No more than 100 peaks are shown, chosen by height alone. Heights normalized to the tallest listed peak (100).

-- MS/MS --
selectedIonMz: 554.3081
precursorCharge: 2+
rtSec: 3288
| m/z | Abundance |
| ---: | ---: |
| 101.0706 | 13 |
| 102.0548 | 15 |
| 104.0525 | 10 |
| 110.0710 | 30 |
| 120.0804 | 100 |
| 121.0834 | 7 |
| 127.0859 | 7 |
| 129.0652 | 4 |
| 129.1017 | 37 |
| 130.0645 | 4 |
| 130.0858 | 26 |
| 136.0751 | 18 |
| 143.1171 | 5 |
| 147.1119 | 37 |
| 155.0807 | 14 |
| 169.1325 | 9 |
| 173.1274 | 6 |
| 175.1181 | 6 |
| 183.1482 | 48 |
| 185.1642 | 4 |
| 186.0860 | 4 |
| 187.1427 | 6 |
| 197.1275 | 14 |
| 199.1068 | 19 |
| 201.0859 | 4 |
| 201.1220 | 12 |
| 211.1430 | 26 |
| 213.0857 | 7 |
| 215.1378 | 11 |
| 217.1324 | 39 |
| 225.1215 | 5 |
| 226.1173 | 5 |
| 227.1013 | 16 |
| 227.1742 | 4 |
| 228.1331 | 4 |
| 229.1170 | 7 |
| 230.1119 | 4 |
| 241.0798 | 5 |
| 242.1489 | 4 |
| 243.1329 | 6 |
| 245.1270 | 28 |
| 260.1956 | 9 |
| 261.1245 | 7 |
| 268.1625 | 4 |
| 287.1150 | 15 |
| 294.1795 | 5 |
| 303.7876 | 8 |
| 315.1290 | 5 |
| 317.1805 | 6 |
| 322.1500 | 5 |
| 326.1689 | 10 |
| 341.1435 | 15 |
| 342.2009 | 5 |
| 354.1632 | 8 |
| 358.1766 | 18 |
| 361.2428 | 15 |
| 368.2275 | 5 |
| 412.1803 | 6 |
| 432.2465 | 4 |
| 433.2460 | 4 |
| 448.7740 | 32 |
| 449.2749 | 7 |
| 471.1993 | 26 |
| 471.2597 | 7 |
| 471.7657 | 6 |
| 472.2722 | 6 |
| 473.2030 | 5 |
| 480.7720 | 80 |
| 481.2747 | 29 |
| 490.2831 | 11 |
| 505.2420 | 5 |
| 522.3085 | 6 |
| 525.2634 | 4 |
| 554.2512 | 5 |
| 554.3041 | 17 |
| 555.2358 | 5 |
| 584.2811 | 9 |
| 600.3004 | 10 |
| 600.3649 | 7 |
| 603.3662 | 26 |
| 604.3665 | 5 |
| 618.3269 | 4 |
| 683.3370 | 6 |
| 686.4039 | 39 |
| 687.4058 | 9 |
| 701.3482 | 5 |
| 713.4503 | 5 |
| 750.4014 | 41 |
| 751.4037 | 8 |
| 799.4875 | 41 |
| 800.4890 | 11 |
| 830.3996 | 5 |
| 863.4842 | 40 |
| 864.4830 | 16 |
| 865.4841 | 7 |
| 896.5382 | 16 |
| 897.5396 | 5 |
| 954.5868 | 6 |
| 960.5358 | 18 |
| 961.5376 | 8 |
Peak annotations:
147.1119 → y1 +K
260.1956 → y2 +L
361.2428 → y3 +T
490.2831 → y4 +E
603.3662 → y5 +L
750.4014 → y6 +M(+15.99)
863.4842 → y7 +L
432.2465 → y7(2+)
960.5358 → y8 +P
480.7720 → y8(2+)
245.1270 → b2 +FP
505.2420 → b4 +LM(+15.99)
618.3269 → b5 +L
129.1017 → y1-H2O
130.0858 → y1-NH3
472.2722 → y4-H2O
686.4039 → y6-CH4SO
799.4875 → y7-CH4SO
896.5382 → y8-CH4SO
448.7740 → y8-CH4SO(2+)
830.3996 → b7-H2O
217.1324 → a2
522.3085 → p-CH4SO(2+)
554.3041 → p(2+)
358.1766 → int. PLM(+15.99)
471.2597 → int. PLM(+15.99)L
600.3004 → int. PLM(+15.99)LE
701.3482 → int. PLM(+15.99)LET
102.0548 → immonium E
104.0525 → immonium M
120.0804 → immonium F
121.0834 → immonium F M+1
449.2749 → y8-CH4SO(2+) M+1
481.2747 → y8(2+) M+1
604.3665 → y5 M+1
687.4058 → y6-CH4SO M+1
751.4037 → y6 M+1
800.4890 → y7-CH4SO M+1
864.4830 → y7 M+1
865.4841 → y7 M+2
897.5396 → y8-CH4SO M+1
961.5376 → y8 M+1
Likeliest peptide: FPLM(+15.99)LETLK [very high]
Precursor mass error: -2.6 ppm
Matched intensity: 62%
Bonds covered: 8 of 8
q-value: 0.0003
Source protein: Retinal dehydrogenase 1-like (LOC116289168, A0A6P8HH62)
Position in protein: 158-166
Precursor neutral mass: 1106.602 Da
Residues the ladder does not order: none

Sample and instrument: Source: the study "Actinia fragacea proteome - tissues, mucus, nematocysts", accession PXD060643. This sample is of Actinia fragacea origin. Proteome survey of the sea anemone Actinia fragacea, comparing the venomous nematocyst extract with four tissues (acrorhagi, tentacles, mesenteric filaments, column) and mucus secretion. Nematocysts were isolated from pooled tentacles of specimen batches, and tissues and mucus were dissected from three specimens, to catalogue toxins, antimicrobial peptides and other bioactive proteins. Experimental condition: extract: SDT buffer protein extract, trypsin digest. Protease: trypsin. Note that the data were acquired on Q Exactive HF with HCD fragmentation.